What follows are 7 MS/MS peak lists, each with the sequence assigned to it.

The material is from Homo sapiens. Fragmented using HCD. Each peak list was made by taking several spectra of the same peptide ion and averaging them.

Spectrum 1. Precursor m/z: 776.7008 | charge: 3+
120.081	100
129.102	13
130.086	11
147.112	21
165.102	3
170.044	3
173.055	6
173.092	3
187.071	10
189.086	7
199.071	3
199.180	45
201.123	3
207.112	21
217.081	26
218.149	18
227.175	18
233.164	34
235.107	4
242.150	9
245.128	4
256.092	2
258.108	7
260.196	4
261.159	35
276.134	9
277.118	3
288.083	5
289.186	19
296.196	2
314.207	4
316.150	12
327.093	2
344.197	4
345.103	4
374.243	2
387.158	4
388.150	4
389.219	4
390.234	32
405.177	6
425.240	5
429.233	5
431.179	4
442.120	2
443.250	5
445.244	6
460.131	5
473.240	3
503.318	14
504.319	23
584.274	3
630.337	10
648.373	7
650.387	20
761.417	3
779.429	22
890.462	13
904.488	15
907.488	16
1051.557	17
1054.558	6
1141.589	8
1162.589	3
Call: ISEVDGDGDGEISFQEFLTAAK (prob. 99%)
Modified residues: none; Bonds covered: 12 of 21
Matched peaks: {"147.112": "y1", "218.149": "y2", "289.186": "y3", "390.234": "y4", "503.318": "y5", "650.387": "y6", "779.429": "y7", "907.488": "y8", "1054.558": "y9", "1141.589": "y10", "201.123": "b2", "429.233": "b4", "129.102": "y1-H2O", "130.086": "y1-NH3", "761.417": "y7-H2O", "890.462": "y8-NH3", "445.244": "y8-H2O^2", "173.055": "int. DG", "173.092": "int. TA", "187.071": "int. GE", "189.086": "int. SE-CO", "199.071": "int. SE-H2O", "207.112": "int. SF-CO", "217.081": "int. SE", "233.164": "int. FL-CO", "235.107": "int. SF", "258.108": "int. QE", "261.159": "int. FL", "276.134": "int. FQ", "277.118": "int. EF", "288.083": "int. DGD", "316.150": "int. SEV", "345.103": "int. DGDG", "405.177": "int. FQE", "431.179": "int. SEVD", "120.081": "immonium F"}

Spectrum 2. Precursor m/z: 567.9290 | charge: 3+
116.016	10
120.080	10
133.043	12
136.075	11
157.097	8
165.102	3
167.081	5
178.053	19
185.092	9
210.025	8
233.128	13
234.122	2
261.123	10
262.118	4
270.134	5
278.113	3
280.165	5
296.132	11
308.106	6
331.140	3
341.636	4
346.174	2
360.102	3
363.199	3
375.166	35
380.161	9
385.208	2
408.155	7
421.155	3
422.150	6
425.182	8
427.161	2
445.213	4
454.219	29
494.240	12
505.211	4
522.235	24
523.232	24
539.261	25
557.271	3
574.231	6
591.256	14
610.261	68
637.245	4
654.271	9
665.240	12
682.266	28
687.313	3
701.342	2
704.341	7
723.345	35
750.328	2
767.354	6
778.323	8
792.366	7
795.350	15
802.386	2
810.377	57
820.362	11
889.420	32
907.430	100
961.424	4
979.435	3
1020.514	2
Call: PYNFC(+57.02)LPSLSC(+57.02)RTS (prob. 99%)
Modified residues: carbamidomethylation on C5 and carbamidomethylation on C11; Bonds covered: 10 of 13
Matched peaks: {"363.199": "y3", "523.232": "y4", "262.118": "y4^2", "610.261": "y5", "723.345": "y6", "810.377": "y7", "907.430": "y8", "454.219": "y8^2", "1020.514": "y9", "261.123": "b2", "375.166": "b3", "522.235": "b4", "682.266": "b5", "795.350": "b6", "979.435": "b8", "346.174": "y3-NH3", "792.366": "y7-H2O", "889.420": "y8-H2O", "445.213": "y8-H2O^2", "505.211": "b4-NH3", "665.240": "b5-NH3", "778.323": "b6-NH3", "961.424": "b8-H2O", "233.128": "a2", "494.240": "a4", "654.271": "a5", "767.354": "a6", "157.097": "int. PS-CO", "167.081": "int. PS-H2O", "185.092": "int. PS", "278.113": "int. YN", "308.106": "int. FC(+57.02)", "385.208": "int. PSLS", "422.150": "int. NFC(+57.02)", "425.182": "int. YNF", "701.342": "int. PSLSC(+57.02)R", "120.080": "immonium F", "133.043": "immonium C(cam)", "136.075": "immonium Y"}

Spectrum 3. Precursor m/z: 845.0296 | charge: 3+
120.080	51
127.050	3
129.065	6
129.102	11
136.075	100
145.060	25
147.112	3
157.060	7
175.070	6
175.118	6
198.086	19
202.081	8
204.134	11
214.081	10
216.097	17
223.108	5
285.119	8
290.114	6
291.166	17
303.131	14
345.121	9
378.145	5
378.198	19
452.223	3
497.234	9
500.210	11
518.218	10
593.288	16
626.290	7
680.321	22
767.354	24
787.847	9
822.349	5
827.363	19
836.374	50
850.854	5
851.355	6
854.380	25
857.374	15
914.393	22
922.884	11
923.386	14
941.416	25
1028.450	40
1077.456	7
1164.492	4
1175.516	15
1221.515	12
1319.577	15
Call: GSASQSPC(+57.02)SPPGTGSFSSSSSSQSSGK (prob. 99%)
Modified residues: carbamidomethylation on C8; Bonds covered: 18 of 26
Matched peaks: {"147.112": "y1", "204.134": "y2", "291.166": "y3", "378.198": "y4", "593.288": "y6", "680.321": "y7", "767.354": "y8", "854.380": "y9", "941.416": "y10", "1028.450": "y11", "1175.516": "y12", "1319.577": "y14", "787.847": "y17^2", "836.374": "y18^2", "145.060": "b2", "216.097": "b3", "303.131": "b4", "518.218": "b6", "129.102": "y1-H2O", "827.363": "y18-H2O^2", "127.050": "b2-H2O", "198.086": "b3-H2O", "285.119": "b4-H2O", "500.210": "b6-H2O", "157.060": "int. SS-H2O", "175.070": "int. SS", "345.121": "int. SPC(+57.02)", "497.234": "int. PPGTGS", "120.080": "immonium F"}

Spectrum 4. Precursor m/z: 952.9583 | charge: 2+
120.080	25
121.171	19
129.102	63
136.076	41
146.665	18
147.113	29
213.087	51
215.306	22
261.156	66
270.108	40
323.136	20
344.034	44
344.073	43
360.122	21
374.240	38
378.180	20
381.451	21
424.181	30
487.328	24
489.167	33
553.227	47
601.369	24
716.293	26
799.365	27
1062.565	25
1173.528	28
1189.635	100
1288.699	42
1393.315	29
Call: AGPDM(+15.99)EVGATDLMNILNK (prob. 90%)
Modified residues: oxidation on M5; Bonds covered: 8 of 17
Matched peaks: {"147.113": "y1", "261.156": "y2", "374.240": "y3", "487.328": "y4", "601.369": "y5", "1189.635": "y11", "1288.699": "y12", "716.293": "b7", "1173.528": "b12", "129.102": "y1-H2O", "323.136": "b4-H2O", "424.181": "b5-CH4SO", "553.227": "b6-CH4SO", "270.108": "int. GPD", "360.122": "int. PDM(+15.99)", "489.167": "int. PDM(+15.99)E"}

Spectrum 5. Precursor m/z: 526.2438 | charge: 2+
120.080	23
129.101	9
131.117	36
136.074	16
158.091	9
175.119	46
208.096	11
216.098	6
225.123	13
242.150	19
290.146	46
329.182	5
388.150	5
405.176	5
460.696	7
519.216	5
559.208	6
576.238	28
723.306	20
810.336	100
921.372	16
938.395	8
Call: IQSFGNDDR (prob. 99%)
Modified residues: none; Bonds covered: 8 of 8
Matched peaks: {"175.119": "y1", "290.146": "y2", "405.176": "y3", "519.216": "y4", "576.238": "y5", "723.306": "y6", "810.336": "y7", "938.395": "y8", "242.150": "b2", "329.182": "b3", "158.091": "y1-NH3", "388.150": "y3-NH3", "559.208": "y5-NH3", "921.372": "y8-NH3", "460.696": "y8-H2O^2", "225.123": "b2-NH3", "216.098": "int. QS", "120.080": "immonium F"}

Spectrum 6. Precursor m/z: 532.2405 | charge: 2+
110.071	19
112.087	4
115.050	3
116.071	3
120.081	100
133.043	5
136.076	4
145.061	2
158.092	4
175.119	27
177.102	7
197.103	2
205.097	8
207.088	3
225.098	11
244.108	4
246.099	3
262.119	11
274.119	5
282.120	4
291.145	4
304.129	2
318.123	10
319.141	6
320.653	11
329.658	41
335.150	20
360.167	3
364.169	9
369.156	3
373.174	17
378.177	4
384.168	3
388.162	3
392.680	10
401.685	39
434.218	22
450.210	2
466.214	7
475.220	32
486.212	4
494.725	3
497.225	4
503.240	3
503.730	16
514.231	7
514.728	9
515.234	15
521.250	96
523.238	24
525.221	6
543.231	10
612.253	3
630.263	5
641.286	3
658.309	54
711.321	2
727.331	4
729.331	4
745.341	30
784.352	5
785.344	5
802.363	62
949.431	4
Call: GGFGSHSVC(+57.02)R (prob. 99%)
Modified residues: carbamidomethylation on C9; Bonds covered: 9 of 9
Matched peaks: {"175.119": "y1", "335.150": "y2", "434.218": "y3", "521.250": "y4", "658.309": "y5", "329.658": "y5^2", "745.341": "y6", "373.174": "y6^2", "802.363": "y7", "401.685": "y7^2", "949.431": "y8", "475.220": "y8^2", "503.730": "y9^2", "115.050": "b2", "262.119": "b3", "319.141": "b4", "543.231": "b6", "630.263": "b7", "729.331": "b8", "158.092": "y1-NH3", "318.123": "y2-NH3", "503.240": "y4-H2O", "641.286": "y5-NH3", "320.653": "y5-H2O^2", "727.331": "y6-H2O", "364.169": "y6-H2O^2", "784.352": "y7-H2O", "785.344": "y7-NH3", "392.680": "y7-H2O^2", "466.214": "y8-H2O^2", "494.725": "y9-H2O^2", "244.108": "b3-H2O", "388.162": "b5-H2O", "525.221": "b6-H2O", "612.253": "b7-H2O", "711.321": "b8-H2O", "291.145": "a4", "515.234": "a6", "523.238": "p-H2O^2", "145.061": "int. GS", "177.102": "int. GF-CO", "197.103": "int. SH-CO", "205.097": "int. GF", "207.088": "int. SH-H2O", "225.098": "int. SH", "282.120": "int. GSH", "369.156": "int. GSHS", "110.071": "immonium H", "112.087": "immonium R-NH3", "120.081": "immonium F", "133.043": "immonium C(cam)"}

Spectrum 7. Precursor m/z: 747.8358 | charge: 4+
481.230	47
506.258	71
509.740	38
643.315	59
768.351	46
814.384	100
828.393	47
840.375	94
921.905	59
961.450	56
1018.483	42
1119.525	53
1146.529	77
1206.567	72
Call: RPGSGQSSGFGQYGSGSGQSSGFGQHGSGTGK (prob. 90%)
Modified residues: none; Bonds covered: 11 of 31
Matched peaks: {"506.258": "y6", "643.315": "y7", "828.393": "y9", "1119.525": "y12", "1206.567": "y13", "768.351": "y17^2", "840.375": "y19^2", "921.905": "y20^2", "814.384": "b9", "961.450": "b10", "481.230": "b10^2", "1018.483": "b11", "509.740": "b11^2", "1146.529": "b12"}